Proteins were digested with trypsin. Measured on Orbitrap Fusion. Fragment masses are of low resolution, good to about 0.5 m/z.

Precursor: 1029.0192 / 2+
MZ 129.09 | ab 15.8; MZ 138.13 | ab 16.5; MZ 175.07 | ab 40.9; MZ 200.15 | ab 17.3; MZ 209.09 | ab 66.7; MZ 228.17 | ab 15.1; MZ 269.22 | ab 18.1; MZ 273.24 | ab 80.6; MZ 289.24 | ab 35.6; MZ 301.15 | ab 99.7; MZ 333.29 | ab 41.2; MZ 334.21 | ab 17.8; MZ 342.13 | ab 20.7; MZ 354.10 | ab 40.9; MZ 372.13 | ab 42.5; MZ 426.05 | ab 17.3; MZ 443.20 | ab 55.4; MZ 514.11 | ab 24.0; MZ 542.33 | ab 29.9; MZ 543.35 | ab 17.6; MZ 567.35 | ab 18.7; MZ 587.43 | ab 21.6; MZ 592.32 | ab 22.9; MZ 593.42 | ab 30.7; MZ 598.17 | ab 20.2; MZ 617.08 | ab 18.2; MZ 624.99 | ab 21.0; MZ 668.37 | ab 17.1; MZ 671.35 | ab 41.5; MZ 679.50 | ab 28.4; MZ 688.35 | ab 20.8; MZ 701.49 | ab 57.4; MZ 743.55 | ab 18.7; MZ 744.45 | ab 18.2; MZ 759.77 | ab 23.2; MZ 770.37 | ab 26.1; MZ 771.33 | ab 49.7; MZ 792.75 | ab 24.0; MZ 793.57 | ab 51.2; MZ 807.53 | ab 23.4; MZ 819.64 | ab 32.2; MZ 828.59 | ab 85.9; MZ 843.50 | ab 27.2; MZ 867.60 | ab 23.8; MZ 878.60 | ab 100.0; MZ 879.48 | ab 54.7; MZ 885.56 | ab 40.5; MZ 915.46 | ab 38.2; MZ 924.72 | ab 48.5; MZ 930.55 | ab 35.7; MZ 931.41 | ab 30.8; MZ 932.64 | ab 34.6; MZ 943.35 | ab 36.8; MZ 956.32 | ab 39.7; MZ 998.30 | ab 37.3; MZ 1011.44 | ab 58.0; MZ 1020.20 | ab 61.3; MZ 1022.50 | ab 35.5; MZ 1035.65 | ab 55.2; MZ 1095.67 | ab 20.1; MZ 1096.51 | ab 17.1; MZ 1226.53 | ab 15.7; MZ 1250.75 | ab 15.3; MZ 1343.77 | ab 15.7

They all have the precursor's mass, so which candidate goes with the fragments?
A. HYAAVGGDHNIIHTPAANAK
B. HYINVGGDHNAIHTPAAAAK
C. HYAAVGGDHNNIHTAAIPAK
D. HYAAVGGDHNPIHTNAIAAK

Choose D, HYAAVGGDHNPIHTNAIAAK. The b and y ion matches total 15 for A, 5 for B, 15 for C and 18 for D.

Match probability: 99%
Peak labels: y(3) +AAK 289.24 | y(6) +NAI 587.43 | y(7) +T 688.35 | y(10) +PIH 1035.65 | y(13) 2+ +DHN 701.49 | y(17) 2+ 843.50 | b(2) +HY 301.15 | b(3) +A 372.13 | b(4) +A 443.20 | b(5) +V 542.33 | b(8) +GGD 771.33 | b(10) +HN 1022.50 | b(16) 2+ 828.59 | y(1)-H2O 129.09 | y(2)-H2O 200.15 | y(8)-H2O 807.53 | b(3)-H2O 354.10 | a(2) 273.24 | parent-H2O 2+ 1020.20